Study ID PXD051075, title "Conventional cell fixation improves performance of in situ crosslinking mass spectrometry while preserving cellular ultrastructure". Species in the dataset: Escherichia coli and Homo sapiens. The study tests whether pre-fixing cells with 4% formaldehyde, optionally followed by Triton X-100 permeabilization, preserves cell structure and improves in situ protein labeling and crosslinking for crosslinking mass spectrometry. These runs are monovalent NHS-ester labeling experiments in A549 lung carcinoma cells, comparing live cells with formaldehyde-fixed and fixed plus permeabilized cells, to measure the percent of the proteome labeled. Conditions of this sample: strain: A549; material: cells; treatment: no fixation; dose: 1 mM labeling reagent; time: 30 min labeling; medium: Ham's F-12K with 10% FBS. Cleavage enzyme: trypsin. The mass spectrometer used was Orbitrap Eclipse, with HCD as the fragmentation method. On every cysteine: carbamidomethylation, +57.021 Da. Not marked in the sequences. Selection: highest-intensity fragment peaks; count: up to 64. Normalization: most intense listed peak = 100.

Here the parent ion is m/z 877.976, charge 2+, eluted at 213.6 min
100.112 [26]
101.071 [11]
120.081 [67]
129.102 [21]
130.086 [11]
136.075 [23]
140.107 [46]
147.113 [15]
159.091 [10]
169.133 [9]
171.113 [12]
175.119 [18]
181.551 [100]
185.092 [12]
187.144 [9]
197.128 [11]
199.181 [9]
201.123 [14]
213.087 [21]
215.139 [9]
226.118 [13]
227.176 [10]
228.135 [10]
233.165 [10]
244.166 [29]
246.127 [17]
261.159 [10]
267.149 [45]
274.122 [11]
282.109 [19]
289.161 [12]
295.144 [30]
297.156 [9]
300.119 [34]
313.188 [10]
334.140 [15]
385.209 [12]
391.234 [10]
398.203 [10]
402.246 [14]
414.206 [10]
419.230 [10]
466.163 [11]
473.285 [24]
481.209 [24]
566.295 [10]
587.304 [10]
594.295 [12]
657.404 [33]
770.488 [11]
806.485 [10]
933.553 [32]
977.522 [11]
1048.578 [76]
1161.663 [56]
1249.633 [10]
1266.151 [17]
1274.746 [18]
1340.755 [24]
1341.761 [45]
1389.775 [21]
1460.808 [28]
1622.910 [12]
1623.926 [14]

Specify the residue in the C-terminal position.
R = arginine.

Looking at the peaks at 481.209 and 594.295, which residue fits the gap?
Here the gap is 113.086, a match for leucine or isoleucine (L/I) with its residue mass of 113.084.

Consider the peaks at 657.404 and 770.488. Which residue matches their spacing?
Difference 113.084, in line with leucine or isoleucine (L/I) (residue mass 113.084).

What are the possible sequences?
1) FFADLLDYIK[+56.0262]ALNR: very likely

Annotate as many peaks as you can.
immonium F: 120.081
immonium Y: 136.075
y1+: 175.119
int LL-CO: 199.181
int LL: 227.176
int LN: 228.135
a2+: 267.149
y2+: 289.161
b2+: 295.144
int FAD: 334.140
y3+: 402.246
y4+: 473.285
b4+: 481.209
a5+: 566.295
b5+: 594.295
y5+: 657.404
y6+: 770.488
y7+: 933.553
y8+: 1048.578
y9+: 1161.663
y10+: 1274.746
y11+: 1389.775
y12+: 1460.808

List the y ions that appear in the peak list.
y1, y2, y3, y4, y5, y6, y7, y8, y9, y10, y11 and y12.

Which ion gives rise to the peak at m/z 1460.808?
It is y12+ at m/z 1460.808: the last 12 residues (ADLLDYIKALNR), charge 1+.